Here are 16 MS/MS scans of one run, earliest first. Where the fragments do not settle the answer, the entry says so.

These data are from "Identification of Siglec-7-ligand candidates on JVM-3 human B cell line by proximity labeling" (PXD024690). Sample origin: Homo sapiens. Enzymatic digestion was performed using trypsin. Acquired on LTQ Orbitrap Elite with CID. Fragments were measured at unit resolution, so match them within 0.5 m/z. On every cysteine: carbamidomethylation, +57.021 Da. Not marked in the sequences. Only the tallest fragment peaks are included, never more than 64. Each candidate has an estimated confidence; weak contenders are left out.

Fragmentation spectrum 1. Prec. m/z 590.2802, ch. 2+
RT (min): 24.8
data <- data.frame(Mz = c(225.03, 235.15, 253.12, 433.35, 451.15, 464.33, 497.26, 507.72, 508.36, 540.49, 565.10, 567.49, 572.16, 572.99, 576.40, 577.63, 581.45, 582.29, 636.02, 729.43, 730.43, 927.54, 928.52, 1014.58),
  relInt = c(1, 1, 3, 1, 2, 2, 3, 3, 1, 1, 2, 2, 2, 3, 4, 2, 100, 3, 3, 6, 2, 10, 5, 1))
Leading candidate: [+27.9949]-HSPTPQQSNR
Match confidence: outside chance
Peak annotations: 581.45 is p-H2O(2+); 927.54 is y8; 729.43 is y6; 928.52 is y8 isotope; 507.72 is y9(2+); 253.12 is b2; 730.43 is y6 isotope; 235.15 is b2-H2O

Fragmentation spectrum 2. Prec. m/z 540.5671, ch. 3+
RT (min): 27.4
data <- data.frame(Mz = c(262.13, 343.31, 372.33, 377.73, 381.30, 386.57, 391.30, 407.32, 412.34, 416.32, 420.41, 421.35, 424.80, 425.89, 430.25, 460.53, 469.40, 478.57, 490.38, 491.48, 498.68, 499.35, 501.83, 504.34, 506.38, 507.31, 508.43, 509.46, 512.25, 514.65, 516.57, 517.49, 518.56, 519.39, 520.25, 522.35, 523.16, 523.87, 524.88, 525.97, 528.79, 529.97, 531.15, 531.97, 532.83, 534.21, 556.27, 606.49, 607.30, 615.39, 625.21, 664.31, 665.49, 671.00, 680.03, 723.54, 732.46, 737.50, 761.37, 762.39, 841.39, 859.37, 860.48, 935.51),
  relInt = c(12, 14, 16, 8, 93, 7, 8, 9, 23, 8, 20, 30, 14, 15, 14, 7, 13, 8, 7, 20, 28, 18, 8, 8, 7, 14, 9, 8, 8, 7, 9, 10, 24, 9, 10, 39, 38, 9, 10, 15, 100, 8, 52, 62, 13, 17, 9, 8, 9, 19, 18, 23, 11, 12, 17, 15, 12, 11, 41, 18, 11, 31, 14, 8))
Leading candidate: [+27.9949]-KFDHESSPGTDEDK
Match confidence: probable
Matched intensity: 36%
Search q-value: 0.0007
Residues whose order the peaks leave open: F2-H4
Peak annotations: 381.30 is y7(2+); 761.37 is y7; 859.37 is b7; 421.35 is b7-H2O(2+); 664.31 is y6; 615.39 is b11(2+); 762.39 is y7 isotope; 680.03 is b12(2+); 860.48 is b7 isotope; 343.31 is b5(2+); 424.80 is y8(2+); 507.31 is b9(2+); 430.25 is b7(2+); 262.13 is y2; 732.46 is y13(2+); 665.49 is y6 isotope; 737.50 is b13(2+); 556.27 is b4; 607.30 is y5; 935.51 is y9; 386.57 is b6(2+); 506.38 is y4

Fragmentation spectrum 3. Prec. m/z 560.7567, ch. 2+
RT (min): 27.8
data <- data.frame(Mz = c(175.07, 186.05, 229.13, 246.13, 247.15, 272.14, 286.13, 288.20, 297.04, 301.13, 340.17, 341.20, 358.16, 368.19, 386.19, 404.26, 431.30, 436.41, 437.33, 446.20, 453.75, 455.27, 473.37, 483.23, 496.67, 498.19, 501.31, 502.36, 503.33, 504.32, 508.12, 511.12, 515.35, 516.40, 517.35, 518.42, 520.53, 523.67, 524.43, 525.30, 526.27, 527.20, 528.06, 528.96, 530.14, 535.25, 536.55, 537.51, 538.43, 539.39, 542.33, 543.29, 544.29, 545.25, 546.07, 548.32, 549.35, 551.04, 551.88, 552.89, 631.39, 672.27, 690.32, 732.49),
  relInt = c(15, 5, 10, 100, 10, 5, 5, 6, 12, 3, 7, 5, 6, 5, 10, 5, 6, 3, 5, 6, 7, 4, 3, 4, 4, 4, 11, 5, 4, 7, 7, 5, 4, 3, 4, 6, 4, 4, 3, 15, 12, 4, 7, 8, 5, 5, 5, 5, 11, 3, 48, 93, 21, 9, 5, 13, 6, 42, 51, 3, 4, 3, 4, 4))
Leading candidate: [+27.9949]-M[+15.9949]AAADSVQQR
Match confidence: uncertain
Peak annotations: 551.88 is p-H2O(2+); 175.07 is y1; 229.13 is b2-H2O; 504.32 is b5; 431.30 is y3; 732.49 is y6; 690.32 is b7; 672.27 is b7-H2O

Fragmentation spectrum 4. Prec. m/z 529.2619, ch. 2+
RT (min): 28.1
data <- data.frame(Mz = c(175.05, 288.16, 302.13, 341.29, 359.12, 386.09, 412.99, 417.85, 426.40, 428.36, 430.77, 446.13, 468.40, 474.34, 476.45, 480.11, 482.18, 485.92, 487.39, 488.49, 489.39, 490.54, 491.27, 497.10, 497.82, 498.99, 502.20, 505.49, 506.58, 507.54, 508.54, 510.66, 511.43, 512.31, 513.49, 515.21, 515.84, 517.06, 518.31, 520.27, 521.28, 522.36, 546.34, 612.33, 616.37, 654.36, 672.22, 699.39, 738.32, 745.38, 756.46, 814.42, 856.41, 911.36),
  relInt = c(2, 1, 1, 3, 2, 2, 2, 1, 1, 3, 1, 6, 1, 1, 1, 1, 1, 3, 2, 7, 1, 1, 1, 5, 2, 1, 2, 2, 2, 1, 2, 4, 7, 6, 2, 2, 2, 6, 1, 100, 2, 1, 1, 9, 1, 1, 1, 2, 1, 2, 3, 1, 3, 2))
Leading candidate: [+27.9949]-SVSGSPEPAAK
Match confidence: favoured
Next best: SVS[+27.9949]GSPEPAAK [outside chance]
The doubt is over which residue is modified.
Peak annotations for the leading candidate: 520.27 is p-H2O(2+); 612.33 is y6; 446.13 is b5; 756.46 is y8; 911.36 is b10; 386.09 is y4; 699.39 is y7

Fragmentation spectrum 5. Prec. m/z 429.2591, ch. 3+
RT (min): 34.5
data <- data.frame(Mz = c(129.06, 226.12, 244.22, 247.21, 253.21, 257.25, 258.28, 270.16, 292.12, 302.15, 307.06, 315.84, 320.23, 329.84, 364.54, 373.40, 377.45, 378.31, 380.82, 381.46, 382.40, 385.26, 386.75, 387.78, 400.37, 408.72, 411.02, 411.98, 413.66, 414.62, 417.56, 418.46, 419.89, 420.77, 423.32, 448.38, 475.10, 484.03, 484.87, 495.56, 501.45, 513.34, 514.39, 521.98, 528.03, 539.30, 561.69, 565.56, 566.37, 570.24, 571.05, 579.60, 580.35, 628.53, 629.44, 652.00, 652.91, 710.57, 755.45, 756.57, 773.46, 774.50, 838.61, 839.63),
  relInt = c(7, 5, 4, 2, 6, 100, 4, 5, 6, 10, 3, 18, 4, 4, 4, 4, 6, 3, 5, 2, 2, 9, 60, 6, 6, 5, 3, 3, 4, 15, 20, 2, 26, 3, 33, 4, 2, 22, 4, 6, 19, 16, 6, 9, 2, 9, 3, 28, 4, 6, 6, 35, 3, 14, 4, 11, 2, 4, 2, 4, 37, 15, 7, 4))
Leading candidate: [+27.9949]-KYKPLDLRPK
Match confidence: favoured
Peak annotations: 257.25 is y4(2+); 773.46 is b6; 423.32 is p-H2O(3+); 565.56 is y9(2+); 419.89 is y7(2+); 484.03 is y8(2+); 513.34 is y4; 774.50 is b6 isotope; 628.53 is y5; 302.15 is b2-H2O; 521.98 is b8(2+); 838.61 is y7; 400.37 is y3; 514.39 is y4 isotope; 448.38 is b3; 329.84 is b5(2+); 629.44 is y5 isotope; 320.23 is b2; 244.22 is y2; 839.63 is y7 isotope

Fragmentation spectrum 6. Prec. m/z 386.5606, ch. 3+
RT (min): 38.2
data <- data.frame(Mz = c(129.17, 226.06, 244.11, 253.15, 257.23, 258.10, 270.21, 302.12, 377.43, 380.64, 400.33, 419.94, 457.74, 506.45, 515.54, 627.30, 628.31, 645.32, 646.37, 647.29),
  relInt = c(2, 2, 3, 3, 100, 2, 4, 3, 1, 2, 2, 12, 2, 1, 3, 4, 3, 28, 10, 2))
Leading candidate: [+27.9949]-YKPLDLRPK
Match confidence: probable
Matched intensity: 85%
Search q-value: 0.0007
Residues whose order the peaks leave open: Y1-K2, P3-D5, L6-R7, P8-K9
Peak annotations: 257.23 is y4(2+); 645.32 is b5; 419.94 is y7(2+); 646.37 is b5 isotope; 627.30 is b5-H2O; 302.12 is b2-H2O; 244.11 is y2

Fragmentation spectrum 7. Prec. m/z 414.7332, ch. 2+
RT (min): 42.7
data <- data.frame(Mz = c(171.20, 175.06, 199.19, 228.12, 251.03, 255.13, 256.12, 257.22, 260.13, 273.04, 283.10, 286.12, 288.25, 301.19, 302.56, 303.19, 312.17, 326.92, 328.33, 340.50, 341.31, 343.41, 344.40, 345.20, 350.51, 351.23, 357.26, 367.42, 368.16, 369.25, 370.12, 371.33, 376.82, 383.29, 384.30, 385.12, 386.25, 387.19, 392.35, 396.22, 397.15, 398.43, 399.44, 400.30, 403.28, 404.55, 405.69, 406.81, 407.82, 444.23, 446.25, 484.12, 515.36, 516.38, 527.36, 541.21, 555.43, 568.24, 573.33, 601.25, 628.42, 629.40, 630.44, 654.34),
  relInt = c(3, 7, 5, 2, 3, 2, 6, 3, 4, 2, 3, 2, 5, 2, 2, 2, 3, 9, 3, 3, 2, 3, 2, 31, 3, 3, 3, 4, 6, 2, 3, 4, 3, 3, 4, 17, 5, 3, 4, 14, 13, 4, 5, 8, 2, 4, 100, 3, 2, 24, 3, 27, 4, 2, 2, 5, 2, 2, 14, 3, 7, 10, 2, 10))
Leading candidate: [+27.9949]-NLEVGIR
Match confidence: probable
Matched intensity: 58%
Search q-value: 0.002
Residues whose order the peaks leave open: N1-L2
Peak annotations: 405.69 is p-H2O(2+); 345.20 is y3; 484.12 is b4; 444.23 is y4; 385.12 is b3; 573.33 is y5; 654.34 is b6; 175.06 is y1; 368.16 is b3-NH3; 256.12 is b2; 541.21 is b5; 288.25 is y2; 386.25 is b3 isotope; 228.12 is a2; 369.25 is b3-NH3 isotope

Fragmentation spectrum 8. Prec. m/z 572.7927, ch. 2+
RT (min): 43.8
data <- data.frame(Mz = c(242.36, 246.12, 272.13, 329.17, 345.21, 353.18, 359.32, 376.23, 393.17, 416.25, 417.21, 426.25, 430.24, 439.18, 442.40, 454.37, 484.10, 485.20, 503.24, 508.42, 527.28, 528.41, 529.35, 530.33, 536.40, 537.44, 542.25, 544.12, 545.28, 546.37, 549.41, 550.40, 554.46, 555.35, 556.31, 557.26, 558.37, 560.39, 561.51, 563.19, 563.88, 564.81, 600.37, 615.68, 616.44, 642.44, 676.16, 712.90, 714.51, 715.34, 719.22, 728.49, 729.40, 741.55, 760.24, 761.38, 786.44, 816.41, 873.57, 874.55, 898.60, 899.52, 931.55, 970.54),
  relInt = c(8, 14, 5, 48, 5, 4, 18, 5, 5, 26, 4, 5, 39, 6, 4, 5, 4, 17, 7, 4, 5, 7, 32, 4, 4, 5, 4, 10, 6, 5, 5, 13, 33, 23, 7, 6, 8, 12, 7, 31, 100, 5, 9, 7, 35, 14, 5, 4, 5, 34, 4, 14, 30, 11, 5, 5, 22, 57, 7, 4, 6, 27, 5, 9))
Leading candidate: [+27.9949]-GCGTVLLSGPR
Match confidence: probable
Matched intensity: 51%
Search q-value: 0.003
Residues whose order the peaks leave open: G1-C2, G3-T4
Peak annotations: 563.88 is p-H2O(2+); 816.41 is b8; 329.17 is y3; 616.44 is b6; 529.35 is y5; 729.40 is b7; 899.52 is y9; 416.25 is y4; 485.20 is b5-H2O; 246.12 is b2; 642.44 is y6; 741.55 is y7; 970.54 is b10; 873.57 is b9; 503.24 is b5; 376.23 is a4; 272.13 is y2; 417.21 is y4 isotope; 874.55 is b9 isotope

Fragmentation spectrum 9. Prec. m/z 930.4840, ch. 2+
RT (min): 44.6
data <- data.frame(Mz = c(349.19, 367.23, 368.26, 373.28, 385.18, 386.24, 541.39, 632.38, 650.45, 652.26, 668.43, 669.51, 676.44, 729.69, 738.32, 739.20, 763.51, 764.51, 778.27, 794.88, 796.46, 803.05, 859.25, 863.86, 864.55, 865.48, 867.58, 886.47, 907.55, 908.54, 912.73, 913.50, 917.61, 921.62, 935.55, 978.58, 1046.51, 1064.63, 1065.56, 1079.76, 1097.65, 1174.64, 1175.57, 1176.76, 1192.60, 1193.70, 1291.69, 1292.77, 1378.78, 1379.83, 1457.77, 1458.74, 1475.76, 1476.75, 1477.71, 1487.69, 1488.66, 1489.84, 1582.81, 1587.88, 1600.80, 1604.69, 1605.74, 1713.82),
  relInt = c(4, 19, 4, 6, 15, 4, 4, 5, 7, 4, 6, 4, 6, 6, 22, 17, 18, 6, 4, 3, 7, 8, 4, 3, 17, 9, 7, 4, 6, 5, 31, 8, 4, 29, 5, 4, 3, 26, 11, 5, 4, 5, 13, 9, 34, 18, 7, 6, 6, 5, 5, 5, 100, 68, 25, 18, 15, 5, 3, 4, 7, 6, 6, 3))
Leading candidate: [+27.9949]-VKEPSVQEATSTSDILK
Match confidence: probable
Matched intensity: 80%
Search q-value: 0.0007
Residues whose order the peaks leave open: V1-K2, T12-D14
Peak annotations: 1475.76 is y14; 1476.75 is y14 isotope; 1192.60 is y11; 921.62 is p-H2O(2+); 1064.63 is y10; 738.32 is y14(2+); 367.23 is b3-H2O; 763.51 is y7; 1193.70 is y11 isotope; 1487.69 is b14; 864.55 is y8; 385.18 is b3; 1488.66 is b14 isotope; 1175.57 is y11-NH3; 1065.56 is y10 isotope; 865.48 is y8 isotope; 1176.76 is y11-NH3 isotope; 803.05 is y15(2+); 650.45 is b6-H2O; 1600.80 is b15; 1291.69 is y12; 796.46 is b7; 668.43 is b6; 907.55 is b8-H2O; 1604.69 is y15; 1605.74 is y15 isotope; 676.44 is y6; 1292.77 is y12 isotope; 1378.78 is y13; 764.51 is y7 isotope; 373.28 is y3; 1458.74 is y14-NH3; 935.55 is y9; 1174.64 is y11-H2O; 1457.77 is y14-H2O; 1379.83 is y13 isotope; 1587.88 is y15-NH3; 541.39 is a5; 978.58 is b9-H2O; 917.61 is y9-H2O; 1097.65 is b10; 386.24 is b3 isotope; 669.51 is b6 isotope; 1713.82 is b16; 1582.81 is b15-H2O; 1046.51 is y10-H2O

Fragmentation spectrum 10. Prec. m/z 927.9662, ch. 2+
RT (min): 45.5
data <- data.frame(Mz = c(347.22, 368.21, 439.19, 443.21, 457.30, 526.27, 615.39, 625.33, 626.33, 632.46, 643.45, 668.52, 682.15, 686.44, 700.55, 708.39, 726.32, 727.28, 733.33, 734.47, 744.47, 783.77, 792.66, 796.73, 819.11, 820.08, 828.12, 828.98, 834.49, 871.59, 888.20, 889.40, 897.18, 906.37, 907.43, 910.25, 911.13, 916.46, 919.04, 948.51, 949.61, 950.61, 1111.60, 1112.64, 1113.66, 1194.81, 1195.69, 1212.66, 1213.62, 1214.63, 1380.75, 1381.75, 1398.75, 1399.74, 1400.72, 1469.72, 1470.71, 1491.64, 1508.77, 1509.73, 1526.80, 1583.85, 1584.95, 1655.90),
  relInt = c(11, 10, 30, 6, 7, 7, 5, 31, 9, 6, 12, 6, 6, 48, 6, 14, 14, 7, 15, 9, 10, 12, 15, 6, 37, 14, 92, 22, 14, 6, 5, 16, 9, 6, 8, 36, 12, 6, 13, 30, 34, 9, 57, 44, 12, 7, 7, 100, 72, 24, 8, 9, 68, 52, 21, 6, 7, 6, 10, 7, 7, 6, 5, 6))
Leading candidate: TVAGGAWTYNTTS[+27.9949]AVTVK
Match confidence: probable
Matched intensity: 70%
Residues whose order the peaks leave open: T1-V2, S13-V15, T16-K18
Peak annotations: 1212.66 is y11; 828.12 is y16(2+); 1213.62 is y11 isotope; 1398.75 is y12; 1111.60 is y10; 1399.74 is y12 isotope; 1112.64 is y10 isotope; 819.11 is y16-H2O(2+); 625.33 is b7-H2O; 948.51 is y9; 439.19 is b6-H2O; 889.40 is b9-H2O; 792.66 is y15(2+); 733.33 is y7; 726.32 is b8-H2O; 834.49 is y8; 919.04 is p-H2O(2+); 643.45 is b7; 347.22 is y3; 1508.77 is b15; 744.47 is b8; 368.21 is b5-H2O; 1381.75 is y12-NH3 or a14; 626.33 is b7-H2O isotope; 734.47 is y7 isotope; 907.43 is b9; 1380.75 is y12-H2O; 1526.80 is y14; 457.30 is b6; 727.28 is b8-H2O isotope; 632.46 is y6; 1469.72 is y13; 1583.85 is y15; 1491.64 is b15-NH3; 1584.95 is y15 isotope

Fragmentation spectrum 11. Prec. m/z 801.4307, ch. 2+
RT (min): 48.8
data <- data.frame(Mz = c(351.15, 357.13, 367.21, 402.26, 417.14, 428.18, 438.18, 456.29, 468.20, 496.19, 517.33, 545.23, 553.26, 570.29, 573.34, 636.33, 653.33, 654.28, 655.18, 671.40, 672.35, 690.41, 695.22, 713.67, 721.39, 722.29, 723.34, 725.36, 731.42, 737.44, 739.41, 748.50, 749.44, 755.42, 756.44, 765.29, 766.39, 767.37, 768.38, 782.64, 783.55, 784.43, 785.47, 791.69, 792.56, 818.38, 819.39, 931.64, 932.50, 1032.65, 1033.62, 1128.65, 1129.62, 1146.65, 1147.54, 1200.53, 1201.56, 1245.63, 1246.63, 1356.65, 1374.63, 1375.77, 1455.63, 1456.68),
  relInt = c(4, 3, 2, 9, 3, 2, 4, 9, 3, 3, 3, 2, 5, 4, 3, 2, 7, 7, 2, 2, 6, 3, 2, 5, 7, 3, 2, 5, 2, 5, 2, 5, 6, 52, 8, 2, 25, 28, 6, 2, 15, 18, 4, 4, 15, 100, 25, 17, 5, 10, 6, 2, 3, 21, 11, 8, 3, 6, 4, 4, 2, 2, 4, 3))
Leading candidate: [+27.9949]-KAEVNTIPGFDGVVK
Match confidence: favoured
Next best: K[+27.9949]AEVNTIPGFDGVVK [outside chance]
The doubt is over which residue is modified.
Peak annotations for the leading candidate: 818.38 is y8; 767.37 is b7-NH3; 819.39 is y8 isotope; 766.39 is b7-H2O; 1146.65 is y11; 784.43 is b7; 931.64 is y9; 792.56 is p-H2O(2+); 1147.54 is y11 isotope; 1032.65 is y10; 456.29 is b4; 402.26 is y4; 1200.53 is b11; 654.28 is b6-NH3; 653.33 is b6-H2O; 721.39 is y7; 1245.63 is y12; 768.38 is b7-NH3 isotope; 1033.62 is y10 isotope; 553.26 is b5-NH3; 932.50 is y9 isotope; 570.29 is b5; 1246.63 is y12 isotope; 1356.65 is b13; 438.18 is b4-H2O; 785.47 is b7 isotope; 1455.63 is b14; 1201.56 is b11 isotope; 1129.62 is y11-NH3; 1456.68 is b14 isotope; 722.29 is y7 isotope; 357.13 is b3; 517.33 is y5; 1128.65 is y11-H2O; 655.18 is b6-NH3 isotope; 671.40 is b6; 428.18 is a4

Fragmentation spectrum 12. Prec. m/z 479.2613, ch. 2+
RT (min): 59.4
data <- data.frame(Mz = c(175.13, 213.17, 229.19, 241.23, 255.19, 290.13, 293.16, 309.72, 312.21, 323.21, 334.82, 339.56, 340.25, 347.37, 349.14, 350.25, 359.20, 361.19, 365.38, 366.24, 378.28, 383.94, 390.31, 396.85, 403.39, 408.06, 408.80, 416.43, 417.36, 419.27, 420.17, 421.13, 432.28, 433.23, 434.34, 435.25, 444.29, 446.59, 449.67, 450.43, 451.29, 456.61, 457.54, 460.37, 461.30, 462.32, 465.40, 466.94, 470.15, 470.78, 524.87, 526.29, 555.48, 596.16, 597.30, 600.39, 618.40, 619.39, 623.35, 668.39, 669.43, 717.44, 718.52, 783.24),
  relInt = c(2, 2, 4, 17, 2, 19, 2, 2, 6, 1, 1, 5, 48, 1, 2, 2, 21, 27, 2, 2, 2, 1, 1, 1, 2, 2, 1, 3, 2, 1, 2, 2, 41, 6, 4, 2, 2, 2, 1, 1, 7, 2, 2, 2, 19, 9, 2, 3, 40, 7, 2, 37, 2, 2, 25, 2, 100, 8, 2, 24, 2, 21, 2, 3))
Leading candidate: [+27.9949]-LVVWAADR
Match confidence: probable
Matched intensity: 78%
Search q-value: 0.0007
Residues whose order the peaks leave open: L1-V2, D7-R8
Peak annotations: 618.40 is y5; 340.25 is b3; 432.28 is y4; 470.15 is p-H2O(2+); 526.29 is b4; 361.19 is y3; 597.30 is b5; 668.39 is b6; 717.44 is y6; 359.20 is y6(2+); 290.13 is y2; 241.23 is b2; 619.39 is y5 isotope; 312.21 is a3; 433.23 is y4 isotope; 213.17 is a2; 600.39 is y5-H2O; 669.43 is b6 isotope; 718.52 is y6 isotope

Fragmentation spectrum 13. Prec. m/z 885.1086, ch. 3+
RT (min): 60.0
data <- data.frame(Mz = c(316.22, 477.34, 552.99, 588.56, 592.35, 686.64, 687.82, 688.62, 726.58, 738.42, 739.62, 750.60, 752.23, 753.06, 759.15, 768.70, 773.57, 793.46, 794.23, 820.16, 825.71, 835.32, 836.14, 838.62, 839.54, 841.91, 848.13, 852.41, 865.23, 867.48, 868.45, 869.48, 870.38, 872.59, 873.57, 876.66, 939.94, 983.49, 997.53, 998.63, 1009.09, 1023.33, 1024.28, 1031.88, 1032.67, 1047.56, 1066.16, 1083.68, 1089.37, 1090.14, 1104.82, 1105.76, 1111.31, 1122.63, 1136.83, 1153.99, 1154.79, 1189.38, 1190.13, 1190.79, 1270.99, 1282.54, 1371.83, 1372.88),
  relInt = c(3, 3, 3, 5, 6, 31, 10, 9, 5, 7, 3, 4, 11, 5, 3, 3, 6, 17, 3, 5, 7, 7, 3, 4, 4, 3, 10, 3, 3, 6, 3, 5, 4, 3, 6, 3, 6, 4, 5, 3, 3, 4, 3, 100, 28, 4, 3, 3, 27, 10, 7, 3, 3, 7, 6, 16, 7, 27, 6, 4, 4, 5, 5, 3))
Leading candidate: IYAEDPSNNFMPVAGPLVHLS[+27.9949]TPR
Match confidence: uncertain
Next best: IYAEDPSNNFMPVAGPLVHLST[+27.9949]PR [outside chance]
The doubt is over which residue is modified.
Peak annotations for the leading candidate: 1031.88 is y19(2+); 686.64 is y13(2+); 1089.37 is y20(2+); 1189.38 is y22(2+); 793.46 is y22(3+); 1153.99 is y21(2+); 752.23 is y14(2+); 825.71 is y15(2+); 738.42 is y6; 1104.82 is y10; 592.35 is b5; 1371.83 is y13; 1282.54 is b11; 1047.56 is y9; 739.62 is y6 isotope; 1372.88 is y13 isotope; 1105.76 is y10 isotope; 477.34 is b4; 1083.68 is b20(2+)

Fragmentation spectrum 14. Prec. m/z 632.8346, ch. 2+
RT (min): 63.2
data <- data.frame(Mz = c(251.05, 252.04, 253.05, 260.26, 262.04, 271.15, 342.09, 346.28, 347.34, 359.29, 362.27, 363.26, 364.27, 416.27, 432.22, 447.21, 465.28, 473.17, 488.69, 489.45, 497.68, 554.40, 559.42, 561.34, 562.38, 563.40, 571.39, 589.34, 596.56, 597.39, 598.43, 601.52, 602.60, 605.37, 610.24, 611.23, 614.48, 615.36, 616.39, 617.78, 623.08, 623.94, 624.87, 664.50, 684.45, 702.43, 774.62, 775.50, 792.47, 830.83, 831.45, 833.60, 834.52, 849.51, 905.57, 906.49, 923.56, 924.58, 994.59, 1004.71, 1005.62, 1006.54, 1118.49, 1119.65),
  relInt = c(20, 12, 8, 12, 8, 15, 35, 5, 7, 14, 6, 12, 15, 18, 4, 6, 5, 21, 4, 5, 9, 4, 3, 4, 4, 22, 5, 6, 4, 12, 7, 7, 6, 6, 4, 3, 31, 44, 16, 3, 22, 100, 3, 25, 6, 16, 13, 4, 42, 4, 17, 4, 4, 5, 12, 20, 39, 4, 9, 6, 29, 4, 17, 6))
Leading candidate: [+27.9949]-ELAMQTFGVLK
Match confidence: probable
Matched intensity: 59%
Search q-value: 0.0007
Residues whose order the peaks leave open: none
Peak annotations: 623.94 is p-H2O(2+); 792.47 is y7; 923.56 is y8; 342.09 is b3; 1005.62 is b9; 664.50 is y6; 563.40 is y5; 473.17 is b4; 906.49 is b8; 416.27 is y4; 1118.49 is b10; 831.45 is b7-H2O; 702.43 is b6; 271.15 is b2; 359.29 is y3; 905.57 is y8-H2O; 260.26 is y2; 994.59 is y9; 497.68 is y9(2+); 1119.65 is b10 isotope; 684.45 is b6-H2O; 849.51 is b7; 554.40 is y10(2+); 1006.54 is b9 isotope; 924.58 is y8 isotope

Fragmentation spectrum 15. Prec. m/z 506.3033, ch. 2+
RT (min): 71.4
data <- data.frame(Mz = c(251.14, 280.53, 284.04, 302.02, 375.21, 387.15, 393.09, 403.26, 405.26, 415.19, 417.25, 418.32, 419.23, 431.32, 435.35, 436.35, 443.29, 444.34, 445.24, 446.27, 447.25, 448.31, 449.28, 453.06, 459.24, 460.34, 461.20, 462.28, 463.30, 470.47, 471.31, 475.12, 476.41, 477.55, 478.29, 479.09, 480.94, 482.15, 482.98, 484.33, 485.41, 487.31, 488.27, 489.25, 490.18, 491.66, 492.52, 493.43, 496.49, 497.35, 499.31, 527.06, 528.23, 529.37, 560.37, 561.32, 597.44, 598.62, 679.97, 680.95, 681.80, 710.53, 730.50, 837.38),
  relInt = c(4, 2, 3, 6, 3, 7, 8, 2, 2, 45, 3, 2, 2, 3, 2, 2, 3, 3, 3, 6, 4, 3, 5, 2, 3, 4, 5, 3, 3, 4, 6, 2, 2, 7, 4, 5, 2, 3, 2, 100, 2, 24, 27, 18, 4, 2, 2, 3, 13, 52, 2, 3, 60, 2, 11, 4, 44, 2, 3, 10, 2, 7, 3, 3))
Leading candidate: [+27.9949]-SWLLPVIR
Match confidence: probable
Matched intensity: 56%
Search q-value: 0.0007
Residues whose order the peaks leave open: S1-W2, P5-I7
Peak annotations: 484.33 is y4; 528.23 is b4; 497.35 is p-H2O(2+); 415.19 is b3; 597.44 is y5; 710.53 is y6; 302.02 is b2; 284.04 is b2-H2O; 837.38 is b7; 485.41 is y4 isotope; 529.37 is b4 isotope; 598.62 is y5 isotope

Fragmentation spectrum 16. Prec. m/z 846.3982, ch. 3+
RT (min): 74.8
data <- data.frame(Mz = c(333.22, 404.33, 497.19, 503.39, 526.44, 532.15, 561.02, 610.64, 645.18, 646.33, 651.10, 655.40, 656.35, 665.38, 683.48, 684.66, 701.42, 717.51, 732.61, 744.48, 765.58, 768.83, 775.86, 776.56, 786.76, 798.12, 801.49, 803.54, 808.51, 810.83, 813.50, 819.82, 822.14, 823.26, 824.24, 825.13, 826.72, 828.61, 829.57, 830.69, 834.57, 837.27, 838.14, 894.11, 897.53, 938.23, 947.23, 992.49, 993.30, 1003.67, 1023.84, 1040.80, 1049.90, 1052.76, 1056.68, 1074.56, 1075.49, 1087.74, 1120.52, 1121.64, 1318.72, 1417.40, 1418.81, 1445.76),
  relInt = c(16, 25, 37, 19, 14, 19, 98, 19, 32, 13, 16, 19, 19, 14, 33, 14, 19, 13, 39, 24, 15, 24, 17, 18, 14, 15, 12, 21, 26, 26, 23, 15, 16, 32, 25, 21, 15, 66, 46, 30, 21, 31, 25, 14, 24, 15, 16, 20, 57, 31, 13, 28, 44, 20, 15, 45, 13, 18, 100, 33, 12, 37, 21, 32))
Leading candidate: [+27.9949]-GVFEAIVDQSPFVPEETMEEQK
Match confidence: probable
Matched intensity: 36%
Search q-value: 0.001
Residues whose order the peaks leave open: G1-A5, D8-Q9, P11-F12, P14-E16, T17-E19, E20-K22
Peak annotations: 1120.52 is y9; 561.02 is y9(2+); 1074.56 is b10; 732.61 is y12(2+); 1121.64 is y9 isotope; 645.18 is b6; 1003.67 is y17(2+); 404.33 is y3; 744.48 is b7; 897.53 is y15(2+); 813.50 is b15-H2O(2+); 532.15 is b5; 775.86 is y13(2+); 651.10 is b12-H2O(2+); 947.23 is y16(2+); 765.58 is y6; 1075.49 is b10 isotope; 646.33 is b6 isotope; 1318.72 is b12